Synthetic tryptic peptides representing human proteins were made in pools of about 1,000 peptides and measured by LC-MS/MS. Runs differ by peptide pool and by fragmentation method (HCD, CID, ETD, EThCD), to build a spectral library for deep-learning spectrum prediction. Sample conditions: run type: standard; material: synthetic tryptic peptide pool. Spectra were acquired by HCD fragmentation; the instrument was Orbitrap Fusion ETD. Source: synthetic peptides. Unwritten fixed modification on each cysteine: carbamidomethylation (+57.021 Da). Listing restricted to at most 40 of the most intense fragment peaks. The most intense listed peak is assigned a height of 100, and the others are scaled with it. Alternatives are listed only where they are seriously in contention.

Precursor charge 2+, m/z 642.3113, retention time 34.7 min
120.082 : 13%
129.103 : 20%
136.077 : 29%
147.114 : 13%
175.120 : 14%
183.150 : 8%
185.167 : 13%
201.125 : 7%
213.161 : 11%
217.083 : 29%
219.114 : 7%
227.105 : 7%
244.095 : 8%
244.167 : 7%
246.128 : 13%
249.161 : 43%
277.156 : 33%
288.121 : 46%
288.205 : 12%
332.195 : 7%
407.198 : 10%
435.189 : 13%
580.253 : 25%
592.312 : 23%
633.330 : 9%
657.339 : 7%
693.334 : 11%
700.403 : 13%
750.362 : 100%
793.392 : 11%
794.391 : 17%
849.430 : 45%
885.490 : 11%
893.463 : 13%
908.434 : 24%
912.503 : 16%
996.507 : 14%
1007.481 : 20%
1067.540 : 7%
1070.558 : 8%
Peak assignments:
ion	m/z
imm. F	120.08
y1	175.12
int. LS	201.13
b2	217.08
int. AF	219.11
b3	288.12
a4	407.20
b4	435.19
y5	580.25
y6	693.33
y7	750.36
y8	849.43
y9	996.51
y10	1067.54
Rank 1: TDAFVGLSTCGR
Confidence: 0.99
Modifications: only the fixed ones | Formula: C53H86N16O19S | Bond coverage: 7 of 11 | Peptide ends: one end was not made by the enzyme | Residues the ladder does not order: T1-D2, S8-G11